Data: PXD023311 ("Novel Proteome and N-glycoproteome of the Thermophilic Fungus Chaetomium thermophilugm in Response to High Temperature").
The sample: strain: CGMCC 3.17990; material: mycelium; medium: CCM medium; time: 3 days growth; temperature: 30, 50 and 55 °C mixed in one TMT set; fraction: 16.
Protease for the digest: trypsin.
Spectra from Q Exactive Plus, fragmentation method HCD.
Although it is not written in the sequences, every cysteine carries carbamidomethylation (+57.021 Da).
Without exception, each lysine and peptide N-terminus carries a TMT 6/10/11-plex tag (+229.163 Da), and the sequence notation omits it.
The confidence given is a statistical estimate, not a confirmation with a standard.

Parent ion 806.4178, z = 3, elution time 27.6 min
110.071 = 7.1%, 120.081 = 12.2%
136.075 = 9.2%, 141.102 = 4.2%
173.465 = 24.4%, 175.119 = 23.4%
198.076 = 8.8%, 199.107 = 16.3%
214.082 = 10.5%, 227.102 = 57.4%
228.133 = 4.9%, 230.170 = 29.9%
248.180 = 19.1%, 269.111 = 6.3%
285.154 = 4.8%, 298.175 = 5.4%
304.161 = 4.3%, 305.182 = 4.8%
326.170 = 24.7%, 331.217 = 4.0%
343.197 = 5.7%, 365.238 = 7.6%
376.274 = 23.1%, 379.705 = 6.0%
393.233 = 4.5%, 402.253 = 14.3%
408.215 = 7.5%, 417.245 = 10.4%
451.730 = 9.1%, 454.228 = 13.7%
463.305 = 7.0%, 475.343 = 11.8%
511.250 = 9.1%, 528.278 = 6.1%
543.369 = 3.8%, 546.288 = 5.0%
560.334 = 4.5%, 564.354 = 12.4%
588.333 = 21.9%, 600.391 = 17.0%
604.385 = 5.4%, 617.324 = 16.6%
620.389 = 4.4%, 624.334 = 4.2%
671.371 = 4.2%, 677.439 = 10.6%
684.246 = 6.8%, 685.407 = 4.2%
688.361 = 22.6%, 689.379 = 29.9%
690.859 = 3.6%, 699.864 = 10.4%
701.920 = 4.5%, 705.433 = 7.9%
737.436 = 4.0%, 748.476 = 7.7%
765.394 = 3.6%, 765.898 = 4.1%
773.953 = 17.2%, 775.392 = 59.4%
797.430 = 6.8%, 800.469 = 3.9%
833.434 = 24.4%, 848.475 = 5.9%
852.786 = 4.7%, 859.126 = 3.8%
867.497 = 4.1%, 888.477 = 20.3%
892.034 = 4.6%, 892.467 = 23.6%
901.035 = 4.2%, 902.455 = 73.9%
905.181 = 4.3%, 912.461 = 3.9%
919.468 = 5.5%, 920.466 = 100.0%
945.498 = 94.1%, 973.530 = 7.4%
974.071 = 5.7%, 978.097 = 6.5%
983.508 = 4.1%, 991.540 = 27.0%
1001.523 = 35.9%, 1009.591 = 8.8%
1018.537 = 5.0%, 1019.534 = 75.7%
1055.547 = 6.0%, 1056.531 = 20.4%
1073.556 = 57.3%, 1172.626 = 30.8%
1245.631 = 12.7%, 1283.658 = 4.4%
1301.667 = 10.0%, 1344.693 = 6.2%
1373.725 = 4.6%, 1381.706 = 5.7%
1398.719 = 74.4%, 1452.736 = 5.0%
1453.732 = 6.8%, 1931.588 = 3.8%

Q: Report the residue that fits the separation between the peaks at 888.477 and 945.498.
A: The difference is 57.021, which corresponds to glycine (G), residue mass 57.021.

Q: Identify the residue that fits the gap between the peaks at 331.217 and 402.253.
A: A difference of 71.036 is observed; it matches alanine (A), residue mass 71.037.

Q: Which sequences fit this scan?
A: TAWTSGSVPEVQGLSAAELER
Estimated probability: 0.99

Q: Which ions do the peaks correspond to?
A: y1 175.119; y2 304.161; y3 417.245; y4 546.288; y5 617.324; y6 688.361; y7 775.392; y8 888.477; y9 945.498; y10 1073.556; y11 1172.626; y12 1301.667; y13 1398.719; y13(2+) 699.864; b1 331.217; b2 402.253; b3 588.333; b4 689.379; b6 833.434; b7 920.466; b8 1019.534; b10 1245.631; b11 1344.693; y4-18 528.278; y10-18 1055.547; y10-17 1056.531; y12-18 1283.658; y13-18(2+) 690.859; b4-18 671.371; b7-18 902.455; b8-18 1001.523; a3 560.334; a7 892.467; a8 991.540; PE-28 internal 199.107; PE internal 227.102; VQ internal 228.133; VQG internal 285.154; VPE internal 326.170; LSAA internal 343.197; PEVQ internal 454.228; PEVQG internal 511.250; PEVQGL internal 624.334; whole tag 230.170

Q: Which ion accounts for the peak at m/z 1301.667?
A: Identity of m/z 1301.667: y12 - the last 12 residues (EVQGLSAAELER), charge 1+.

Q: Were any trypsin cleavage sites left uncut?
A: No, none.

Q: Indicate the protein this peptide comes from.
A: tRNA (adenine(58)-N(1))-methyltransferase non-catalytic subunit TRM6 (CTHT_0020790, G0S3F1, Chaetomium thermophilum), residues 512 to 532.